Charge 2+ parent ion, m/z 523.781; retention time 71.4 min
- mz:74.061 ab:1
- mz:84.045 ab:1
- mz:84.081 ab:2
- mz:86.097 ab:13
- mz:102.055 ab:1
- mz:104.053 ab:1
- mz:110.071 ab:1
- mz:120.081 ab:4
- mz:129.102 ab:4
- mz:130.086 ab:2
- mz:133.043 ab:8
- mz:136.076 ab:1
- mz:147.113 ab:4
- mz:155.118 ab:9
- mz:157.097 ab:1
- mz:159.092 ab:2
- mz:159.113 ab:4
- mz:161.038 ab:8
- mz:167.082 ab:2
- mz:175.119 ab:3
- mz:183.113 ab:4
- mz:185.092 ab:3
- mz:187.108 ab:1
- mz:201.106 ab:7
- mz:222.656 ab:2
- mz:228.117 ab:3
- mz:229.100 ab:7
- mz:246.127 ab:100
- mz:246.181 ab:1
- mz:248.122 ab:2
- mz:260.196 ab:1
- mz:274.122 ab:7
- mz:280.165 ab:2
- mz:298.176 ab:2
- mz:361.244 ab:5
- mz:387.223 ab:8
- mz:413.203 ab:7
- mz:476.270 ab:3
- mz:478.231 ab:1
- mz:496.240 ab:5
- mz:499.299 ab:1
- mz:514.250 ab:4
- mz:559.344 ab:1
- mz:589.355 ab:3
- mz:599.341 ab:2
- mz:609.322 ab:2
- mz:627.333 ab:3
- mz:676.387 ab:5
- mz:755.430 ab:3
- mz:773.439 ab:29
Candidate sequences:
  C[Carbamidomethyl]IPSLDTLK, 99%
Modifications: carbamidomethylation on C1
Chemical formula: C45H79N11O15S
Monoisotopic mass: 1045.5478 Da
Bonds covered: 7 of 8
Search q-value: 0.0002
Observed mass: 1045.547 Da
Labelled peaks: 246.127 (a2); 773.439 (y7); 86.097 (imm(L/I)); 387.223 (y7 2+); 133.043 (a1); 413.203 (internal PSLD); 274.122 (b2); 676.387 (y6); 361.244 (y3); 147.113 (y1); 129.102 (y1-H2O); 514.250 (internal PSLDT); 185.092 (internal PS); 589.355 (y5); 627.333 (internal PSLDTL); 755.430 (y7-H2O); 476.270 (y4); 280.165 (internal IPS-H2O); 84.081 (imm(K-NH3)); 167.082 (internal PS-H2O); 130.086 (y1-NH3); 298.176 (internal IPS); 157.097 (internal PS-CO); 74.061 (imm(T)); 260.196 (y2)

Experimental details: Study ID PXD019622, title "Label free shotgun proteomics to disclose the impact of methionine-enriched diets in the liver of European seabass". The sample under study is from Dicentrarchus labrax. The protease used was trypsin. The mass spectrometer was Q Exactive.